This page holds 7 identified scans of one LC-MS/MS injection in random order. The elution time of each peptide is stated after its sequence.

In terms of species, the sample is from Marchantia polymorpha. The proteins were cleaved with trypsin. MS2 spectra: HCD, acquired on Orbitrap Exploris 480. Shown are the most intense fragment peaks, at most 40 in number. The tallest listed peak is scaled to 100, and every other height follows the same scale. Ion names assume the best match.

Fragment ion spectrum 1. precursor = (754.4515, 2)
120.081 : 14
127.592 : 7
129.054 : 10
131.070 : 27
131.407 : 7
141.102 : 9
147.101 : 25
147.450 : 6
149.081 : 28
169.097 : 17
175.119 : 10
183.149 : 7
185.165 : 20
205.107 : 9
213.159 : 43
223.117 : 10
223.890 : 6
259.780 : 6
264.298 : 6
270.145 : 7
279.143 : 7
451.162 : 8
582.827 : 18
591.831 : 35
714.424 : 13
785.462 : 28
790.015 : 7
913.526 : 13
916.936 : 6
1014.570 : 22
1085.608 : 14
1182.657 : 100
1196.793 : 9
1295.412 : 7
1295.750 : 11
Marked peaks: 1182.657 y12, 213.159 b2, 591.831 y12^2, 785.462 y8, 1014.570 y10, 185.165 a2, 582.827 y12-18^2, 169.097 PA internal, 1085.608 y11, 913.526 y9, 714.424 y7, 1295.750 y13, 175.119 y1, 141.102 PA-28 internal, 270.145 PAT internal
Candidates, best first:
1. LVIPATQAANILGAR	0.99
tR = 94.3 min

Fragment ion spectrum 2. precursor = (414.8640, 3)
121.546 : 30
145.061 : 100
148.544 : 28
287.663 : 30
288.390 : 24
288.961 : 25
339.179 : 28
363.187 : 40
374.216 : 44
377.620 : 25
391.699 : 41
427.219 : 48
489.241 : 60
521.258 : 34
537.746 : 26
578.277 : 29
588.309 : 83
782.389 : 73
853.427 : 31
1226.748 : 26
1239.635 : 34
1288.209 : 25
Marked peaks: 145.061 b2, 588.309 y5, 782.389 y7, 489.241 y4, 427.219 y8^2, 374.216 y3, 391.699 y7^2, 363.187 y6^2, 521.258 y10^2, 853.427 y8, 578.277 y12^2
Candidates, best first:
1. SGGSTAGHVN(deam)QAR	0.98
tR = 12.1 min

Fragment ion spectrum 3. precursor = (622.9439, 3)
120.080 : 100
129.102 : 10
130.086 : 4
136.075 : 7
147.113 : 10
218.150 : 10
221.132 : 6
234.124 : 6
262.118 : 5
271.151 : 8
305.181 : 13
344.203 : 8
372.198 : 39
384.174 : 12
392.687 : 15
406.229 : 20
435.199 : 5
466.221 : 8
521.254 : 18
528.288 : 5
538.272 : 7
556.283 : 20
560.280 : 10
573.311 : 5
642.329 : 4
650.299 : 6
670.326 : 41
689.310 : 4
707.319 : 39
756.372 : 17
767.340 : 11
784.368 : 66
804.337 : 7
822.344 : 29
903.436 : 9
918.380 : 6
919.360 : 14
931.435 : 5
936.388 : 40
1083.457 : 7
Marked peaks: 120.080 imm F, 784.368 b7, 670.326 b6, 936.388 y9, 372.198 b3, 707.319 y7, 822.344 y8, 406.229 y4, 556.283 b5, 521.254 y5, 756.372 a7, 392.687 b7^2, 919.360 y9-17, 305.181 y3, 384.174 b7-17^2, 767.340 b7-17, 129.102 y1-18, 218.150 y2, 147.113 y1, 903.436 a8, 466.221 b8^2, 271.151 b2, 344.203 a3, 538.272 b5-18, 804.337 y8-18, 1083.457 y10, 234.124 NF-28 internal, 918.380 y9-18, 650.299 y6, 528.288 a5, 262.118 NF internal, 931.435 b8, 130.086 y1-17, 689.310 y7-18, 642.329 a6
Candidates, best first:
1. RNTPSNNFNN(deam)GEDTSAK	0.99
tR = 27.6 min

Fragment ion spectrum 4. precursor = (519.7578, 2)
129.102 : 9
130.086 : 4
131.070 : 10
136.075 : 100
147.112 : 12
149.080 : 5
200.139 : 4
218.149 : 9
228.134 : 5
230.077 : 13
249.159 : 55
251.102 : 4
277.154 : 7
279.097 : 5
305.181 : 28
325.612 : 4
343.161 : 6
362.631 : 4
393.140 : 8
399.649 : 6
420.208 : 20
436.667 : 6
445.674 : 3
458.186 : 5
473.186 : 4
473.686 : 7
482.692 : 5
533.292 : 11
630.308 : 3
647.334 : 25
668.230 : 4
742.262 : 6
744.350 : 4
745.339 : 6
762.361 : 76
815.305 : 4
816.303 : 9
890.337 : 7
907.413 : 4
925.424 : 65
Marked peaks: 136.075 imm Y, 762.361 y7, 925.424 y8, 249.159 a2, 305.181 y3, 647.334 y6, 420.208 y4, 230.077 DN internal, 147.112 y1, 533.292 y5, 129.102 y1-18, 218.149 y2, 393.140 YDN internal, 277.154 b2, 745.339 y7-17, 343.161 DNL internal, 279.097 YD internal, 458.186 DNLD internal, 228.134 NL internal, 200.139 y2-18, 130.086 y1-17, 907.413 y8-18, 744.350 y7-18, 251.102 YD-28 internal, 630.308 y6-17
Candidates, best first:
1. IYDNLDSAK	0.99
tR = 44.7 min

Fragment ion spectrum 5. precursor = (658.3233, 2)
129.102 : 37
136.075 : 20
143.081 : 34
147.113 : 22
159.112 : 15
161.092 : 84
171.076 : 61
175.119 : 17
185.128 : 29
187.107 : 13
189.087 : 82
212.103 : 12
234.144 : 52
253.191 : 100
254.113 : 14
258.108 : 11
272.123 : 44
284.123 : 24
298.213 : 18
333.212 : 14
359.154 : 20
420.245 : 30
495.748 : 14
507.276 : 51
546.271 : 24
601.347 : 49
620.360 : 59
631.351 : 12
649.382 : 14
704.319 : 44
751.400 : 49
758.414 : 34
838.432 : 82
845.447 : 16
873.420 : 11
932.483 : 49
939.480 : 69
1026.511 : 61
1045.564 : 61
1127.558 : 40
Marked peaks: 161.092 a2, 189.087 b2, 838.432 y8, 939.480 y9, 171.076 b2-18, 1026.511 y10, 620.360 y6, 234.144 y2, 507.276 y5, 751.400 y7, 272.123 b3-18, 1127.558 y11, 129.102 y1-18, 420.245 y4, 147.113 y1, 359.154 b4-18, 159.112 SV-28 internal, 333.212 y3, 187.107 SV internal
Candidates, best first:
1. TSTSTSMLSSVSK	0.99
tR = 46.3 min

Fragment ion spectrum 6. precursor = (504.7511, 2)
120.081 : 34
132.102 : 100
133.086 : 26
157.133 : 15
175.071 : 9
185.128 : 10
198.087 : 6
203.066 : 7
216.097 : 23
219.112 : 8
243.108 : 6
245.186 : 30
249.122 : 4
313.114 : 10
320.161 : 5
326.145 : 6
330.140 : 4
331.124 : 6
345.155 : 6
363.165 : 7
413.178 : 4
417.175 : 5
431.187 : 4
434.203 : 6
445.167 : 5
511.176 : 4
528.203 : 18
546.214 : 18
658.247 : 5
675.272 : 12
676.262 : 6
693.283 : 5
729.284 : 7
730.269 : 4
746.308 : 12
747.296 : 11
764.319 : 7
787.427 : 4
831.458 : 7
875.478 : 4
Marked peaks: 132.102 y1, 120.081 imm F, 245.186 y2, 216.097 SQ internal, 546.214 b5, 528.203 b5-18, 157.133 AL-28 internal, 746.308 b7-18, 675.272 b6-18, 747.296 b7-17, 185.128 AL internal, 313.114 b3-18, 175.071 a2, 219.112 FA internal, 363.165 NTF internal, 203.066 b2, 764.319 b7, 434.203 NTFA internal, 345.155 NTF-18 internal, 243.108 QN internal, 676.262 b6-17, 198.087 SQ-18 internal, 331.124 b3, 445.167 b4, 320.161 TFA internal, 417.175 a4, 693.283 b6, 330.140 SQN internal, 431.187 SQNT internal, 249.122 TF internal
Candidates, best first:
1. DSQNTFALL	0.99
tR = 115.6 min

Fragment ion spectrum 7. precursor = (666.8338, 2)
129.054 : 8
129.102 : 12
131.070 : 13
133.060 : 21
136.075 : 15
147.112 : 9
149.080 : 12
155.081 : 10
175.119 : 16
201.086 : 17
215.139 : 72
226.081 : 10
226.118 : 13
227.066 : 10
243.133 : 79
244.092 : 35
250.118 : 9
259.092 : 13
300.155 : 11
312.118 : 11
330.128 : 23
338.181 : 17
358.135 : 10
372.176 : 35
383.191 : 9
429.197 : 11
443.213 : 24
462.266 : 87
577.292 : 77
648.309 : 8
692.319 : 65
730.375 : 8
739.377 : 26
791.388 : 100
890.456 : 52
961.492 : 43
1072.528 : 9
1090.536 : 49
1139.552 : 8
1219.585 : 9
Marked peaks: 791.388 y7, 462.266 y4, 243.133 b2, 577.292 y5, 215.139 a2, 692.319 y6, 890.456 y8, 1090.536 y10, 961.492 y9, 372.176 b3, 443.213 b4, 330.128 EEA internal, 201.086 EA internal, 175.119 y1, 259.092 EE internal, 312.118 EEA-18 internal, 429.197 EEAV internal, 300.155 EAV internal, 1219.585 y11, 1072.528 y10-18
Candidates, best first:
1. IEEAVVDN(deam)SLSR	0.99
tR = 56.8 min